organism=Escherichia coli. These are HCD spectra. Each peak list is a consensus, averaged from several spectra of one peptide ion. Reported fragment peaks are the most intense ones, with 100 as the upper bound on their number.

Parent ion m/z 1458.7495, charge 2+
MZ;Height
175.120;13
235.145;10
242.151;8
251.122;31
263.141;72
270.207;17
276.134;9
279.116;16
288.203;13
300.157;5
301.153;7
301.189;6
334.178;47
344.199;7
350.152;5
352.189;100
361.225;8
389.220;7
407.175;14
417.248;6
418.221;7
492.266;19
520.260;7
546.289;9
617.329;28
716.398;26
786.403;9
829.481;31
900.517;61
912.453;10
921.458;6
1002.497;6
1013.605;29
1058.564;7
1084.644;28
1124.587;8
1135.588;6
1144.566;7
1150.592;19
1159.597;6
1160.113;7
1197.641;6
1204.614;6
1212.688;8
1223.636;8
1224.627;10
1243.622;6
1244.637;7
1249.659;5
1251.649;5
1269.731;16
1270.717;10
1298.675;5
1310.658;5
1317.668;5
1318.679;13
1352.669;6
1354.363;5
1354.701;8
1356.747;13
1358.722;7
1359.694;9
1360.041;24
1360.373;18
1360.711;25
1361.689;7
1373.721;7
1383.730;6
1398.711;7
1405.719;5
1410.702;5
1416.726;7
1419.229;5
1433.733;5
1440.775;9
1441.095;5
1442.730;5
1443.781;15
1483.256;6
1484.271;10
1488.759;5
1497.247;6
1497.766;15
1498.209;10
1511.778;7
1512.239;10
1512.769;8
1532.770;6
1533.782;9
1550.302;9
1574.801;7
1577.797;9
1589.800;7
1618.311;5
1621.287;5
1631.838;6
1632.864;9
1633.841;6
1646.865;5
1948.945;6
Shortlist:
1. AVERIQELM[Oxidation]AQGMSSGQAIALVAEELR, fairly confident, 85%
2. AVERIQELMAQGM[Oxidation]SSGQAIALVAEELR, doubtful, 15%
The site of the modification is ambiguous.
Modifications: oxidation on M9
Formula: C122H210N36O42S2
Share of listed intensity explained: 30%
Protein's organism: Escherichia coli
Fragment assignments, taking the likeliest candidate: 900.517 [y8]; 829.481 [y7]; 1013.605 [y9]; 617.329 [y5]; 1084.644 [y10]; 716.398 [y6]; 1150.592 [b22 2+]; 1269.731 [y12]; 1443.781 [y14]; 288.203 [y2]; 1356.747 [y13]; 175.120 [y1]; 1270.717 [y12 13C]; 1632.864 [y16 13C]; 546.289 [y4]; 1212.688 [y11]; 1574.801 [y15]; 1373.721 [y25 2+]; 1631.838 [y16]; 1633.841 [y16 13C2]; 417.248 [y3]; 300.157 [b3]